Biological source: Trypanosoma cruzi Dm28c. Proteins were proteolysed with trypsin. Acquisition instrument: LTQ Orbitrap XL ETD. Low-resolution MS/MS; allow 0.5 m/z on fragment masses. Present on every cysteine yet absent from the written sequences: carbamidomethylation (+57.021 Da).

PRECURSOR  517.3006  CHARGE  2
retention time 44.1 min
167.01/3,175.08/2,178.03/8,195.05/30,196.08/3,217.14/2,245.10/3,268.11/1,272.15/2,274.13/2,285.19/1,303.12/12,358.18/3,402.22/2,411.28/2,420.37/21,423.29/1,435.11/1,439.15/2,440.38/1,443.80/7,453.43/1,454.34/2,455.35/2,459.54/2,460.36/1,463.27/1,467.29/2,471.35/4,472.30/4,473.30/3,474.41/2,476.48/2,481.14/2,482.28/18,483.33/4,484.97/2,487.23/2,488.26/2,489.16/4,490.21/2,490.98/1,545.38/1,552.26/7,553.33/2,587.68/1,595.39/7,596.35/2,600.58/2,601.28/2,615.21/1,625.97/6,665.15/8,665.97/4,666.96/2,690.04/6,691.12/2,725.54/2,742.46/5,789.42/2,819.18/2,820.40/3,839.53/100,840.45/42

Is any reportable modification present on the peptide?
Negative.

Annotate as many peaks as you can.
272.15 is y2, 482.28 is y4, 595.39 is y5, 742.46 is y6, 839.53 is y7, 420.37 is y7^2+, 195.05 is b2, 439.15 is b4, 552.26 is b5, 178.03 is b2-17, 167.01 is a2, 483.33 is y4 isotope, 553.33 is b5 isotope, 596.35 is y5 isotope, 840.45 is y7 isotope

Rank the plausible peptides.
GHPFLPLPR
Reliability: 0.99
Also possible: none